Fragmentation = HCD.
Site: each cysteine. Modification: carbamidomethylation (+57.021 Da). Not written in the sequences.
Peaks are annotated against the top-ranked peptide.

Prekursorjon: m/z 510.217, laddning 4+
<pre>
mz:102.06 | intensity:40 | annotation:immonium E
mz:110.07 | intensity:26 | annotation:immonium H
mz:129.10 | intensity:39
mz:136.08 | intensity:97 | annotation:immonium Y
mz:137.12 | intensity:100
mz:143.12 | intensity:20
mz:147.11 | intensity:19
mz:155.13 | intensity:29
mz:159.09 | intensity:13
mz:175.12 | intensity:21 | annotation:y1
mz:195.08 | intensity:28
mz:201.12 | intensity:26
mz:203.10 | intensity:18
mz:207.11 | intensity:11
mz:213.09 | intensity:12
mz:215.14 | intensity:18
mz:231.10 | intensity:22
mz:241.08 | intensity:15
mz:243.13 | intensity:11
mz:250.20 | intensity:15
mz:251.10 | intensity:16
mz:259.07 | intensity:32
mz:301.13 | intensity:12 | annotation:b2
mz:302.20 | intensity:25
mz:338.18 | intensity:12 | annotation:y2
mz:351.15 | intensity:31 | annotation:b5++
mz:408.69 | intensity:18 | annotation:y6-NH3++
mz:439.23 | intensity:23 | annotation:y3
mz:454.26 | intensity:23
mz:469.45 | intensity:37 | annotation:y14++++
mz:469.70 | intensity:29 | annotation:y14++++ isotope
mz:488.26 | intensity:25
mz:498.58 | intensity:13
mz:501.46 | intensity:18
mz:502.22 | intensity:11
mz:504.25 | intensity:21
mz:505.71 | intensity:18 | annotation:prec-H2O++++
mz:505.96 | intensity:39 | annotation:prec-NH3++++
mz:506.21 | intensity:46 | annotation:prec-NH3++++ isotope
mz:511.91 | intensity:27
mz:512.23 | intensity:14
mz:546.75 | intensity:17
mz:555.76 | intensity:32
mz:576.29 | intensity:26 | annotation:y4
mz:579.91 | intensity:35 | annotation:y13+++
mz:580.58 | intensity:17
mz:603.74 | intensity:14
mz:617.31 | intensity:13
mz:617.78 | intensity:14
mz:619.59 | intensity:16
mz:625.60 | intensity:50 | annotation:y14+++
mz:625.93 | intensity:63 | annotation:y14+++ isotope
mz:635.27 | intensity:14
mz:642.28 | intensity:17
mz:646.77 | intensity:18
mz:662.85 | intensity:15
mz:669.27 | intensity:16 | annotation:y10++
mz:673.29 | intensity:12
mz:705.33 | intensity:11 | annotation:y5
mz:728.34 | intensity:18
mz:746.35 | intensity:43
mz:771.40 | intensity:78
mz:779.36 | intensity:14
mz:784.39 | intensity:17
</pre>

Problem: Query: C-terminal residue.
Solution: Arginine, i.e. R.

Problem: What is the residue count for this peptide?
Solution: 15 residues.

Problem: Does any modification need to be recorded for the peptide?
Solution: No.

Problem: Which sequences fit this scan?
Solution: YHREDMEEDQEHTYR
Posterior probability: 99%